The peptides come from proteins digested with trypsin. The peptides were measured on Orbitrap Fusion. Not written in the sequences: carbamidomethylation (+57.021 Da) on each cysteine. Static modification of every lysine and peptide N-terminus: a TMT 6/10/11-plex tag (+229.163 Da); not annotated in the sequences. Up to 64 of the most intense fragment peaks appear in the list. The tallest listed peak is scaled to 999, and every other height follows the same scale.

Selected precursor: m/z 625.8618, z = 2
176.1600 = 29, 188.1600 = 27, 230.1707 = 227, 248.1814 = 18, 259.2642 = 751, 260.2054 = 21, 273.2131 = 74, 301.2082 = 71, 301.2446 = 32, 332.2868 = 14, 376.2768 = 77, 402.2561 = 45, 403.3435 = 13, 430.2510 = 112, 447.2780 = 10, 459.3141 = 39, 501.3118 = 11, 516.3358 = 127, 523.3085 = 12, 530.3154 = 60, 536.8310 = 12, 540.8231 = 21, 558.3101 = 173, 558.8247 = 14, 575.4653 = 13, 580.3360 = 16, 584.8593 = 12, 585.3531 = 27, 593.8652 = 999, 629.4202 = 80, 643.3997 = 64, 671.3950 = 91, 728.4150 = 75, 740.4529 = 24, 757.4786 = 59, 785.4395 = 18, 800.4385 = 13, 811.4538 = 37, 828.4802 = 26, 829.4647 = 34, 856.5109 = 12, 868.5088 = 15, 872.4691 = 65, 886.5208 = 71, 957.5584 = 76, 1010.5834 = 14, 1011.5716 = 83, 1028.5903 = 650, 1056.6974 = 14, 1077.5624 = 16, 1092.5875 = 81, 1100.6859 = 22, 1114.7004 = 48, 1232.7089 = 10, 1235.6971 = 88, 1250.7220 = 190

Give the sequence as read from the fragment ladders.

The precursor's neutral mass is 1249.709 Da, given m/z 625.8618 and charge 2+.

y ladder as read from the C-terminus, with water plus a proton (19.018) as the base:
y1 376.2768: +357.2590 = K(+229.16)
y2 523.3085: +147.0317 = M(+15.99)
y3 580.3360: +57.0275 = G
Last y -> MH+ (whole peptide): 670.38 = a gap, not read here

b ladder, starting at 1.007 for a proton, read from the N-terminus:
b1 301.2082: +300.2009 = A with the terminal +229.16
b2 430.2510: +129.0428 = E
b3 558.3101: +128.0591 = Q
b4 671.3950: +113.0849 = L/I
b5 728.4150: +57.0200 = G
Delta (MH+ - H2O - last b): 504.29 = a gap (could be K(+229.16) + M(+15.99), in either order)

The peptide AEQLGM(+15.99)K is the match, with a theoretical mass of 1249.711 Da. Note that the steps do not separate L from I.

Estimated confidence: 99%
Labelled peaks: 376.2768 (y1), 523.3085 (y2), 580.3360 (y3), 301.2082 (b1), 430.2510 (b2), 558.3101 (b3), 671.3950 (b4), 728.4150 (b5), 459.3141 (y2-CH4SO), 516.3358 (y3-CH4SO), 629.4202 (y4-CH4SO), 757.4786 (y5-CH4SO), 886.5208 (y6-CH4SO), 811.4538 (b6-CH4SO), 273.2131 (a1), 402.2561 (a2), 530.3154 (a3), 643.3997 (a4), 593.8652 (precursor-CH4SO++), 1250.7220 (precursor), 230.1707 (intact tag)